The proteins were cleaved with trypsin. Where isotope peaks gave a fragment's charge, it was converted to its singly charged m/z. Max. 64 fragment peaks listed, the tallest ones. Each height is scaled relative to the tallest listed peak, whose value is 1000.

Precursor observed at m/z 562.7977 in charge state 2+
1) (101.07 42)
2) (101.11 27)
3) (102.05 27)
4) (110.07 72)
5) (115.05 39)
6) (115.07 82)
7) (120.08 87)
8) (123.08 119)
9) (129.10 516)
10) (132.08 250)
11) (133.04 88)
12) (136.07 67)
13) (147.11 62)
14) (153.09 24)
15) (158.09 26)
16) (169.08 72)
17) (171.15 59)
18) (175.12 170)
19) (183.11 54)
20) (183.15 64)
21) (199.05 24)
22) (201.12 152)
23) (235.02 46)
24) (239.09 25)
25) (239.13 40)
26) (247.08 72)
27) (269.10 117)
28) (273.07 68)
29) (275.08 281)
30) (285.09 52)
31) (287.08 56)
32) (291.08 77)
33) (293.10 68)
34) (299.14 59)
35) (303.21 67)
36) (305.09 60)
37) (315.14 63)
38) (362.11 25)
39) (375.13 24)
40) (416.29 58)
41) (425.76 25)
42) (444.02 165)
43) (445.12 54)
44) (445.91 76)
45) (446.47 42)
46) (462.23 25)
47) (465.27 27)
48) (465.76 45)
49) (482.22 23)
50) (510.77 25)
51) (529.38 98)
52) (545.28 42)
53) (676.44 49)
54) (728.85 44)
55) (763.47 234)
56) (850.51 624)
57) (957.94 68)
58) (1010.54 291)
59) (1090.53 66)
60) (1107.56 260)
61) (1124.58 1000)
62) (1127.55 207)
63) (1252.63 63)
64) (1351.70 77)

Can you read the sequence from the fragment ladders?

Since the precursor at m/z 562.7977 has charge 2+, its neutral mass is 1123.581 Da.

y ladder, read from the C-terminal end, beginning with water plus a proton (19.018):
y1 175.12: +156.10 = R
y2 303.21: +128.09 = K
y3 416.29: +113.08 = L/I
y4 529.38: +113.09 = L/I
y5 676.44: +147.06 = F
y6 763.47: +87.03 = S
y7 850.51: +87.04 = S
y8 1010.54: +160.03 = C(+57.02)
Delta mass, final y ion to intact peptide (MH+): 114.05 = N

b series, reading in from the N-terminus, initial value a proton (1.007):
b2 275.08: +274.07 = a gap, perhaps C(+57.02) + N
b3 362.11: +87.03 = S

With a calculated mass of 1123.581 Da, NC[+57.0215]SSFLIKR is the matched peptide. The masses do not tell L from I, so that choice is not read from the ladders.

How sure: 99%
Identified fragments: 101.11 is immonium K | 120.08 is immonium F | 133.04 is immonium C(cam) | 158.09 is y1-NH3 | 175.12 is y1 | 247.08 is a2 | 275.08 is b2 | 303.21 is y2 | 362.11 is b3 | 416.29 is y3 | 425.76 is y7++ | 529.38 is y4 | 676.44 is y5 | 763.47 is y6 | 850.51 is y7 | 1010.54 is y8 | 1124.58 is prec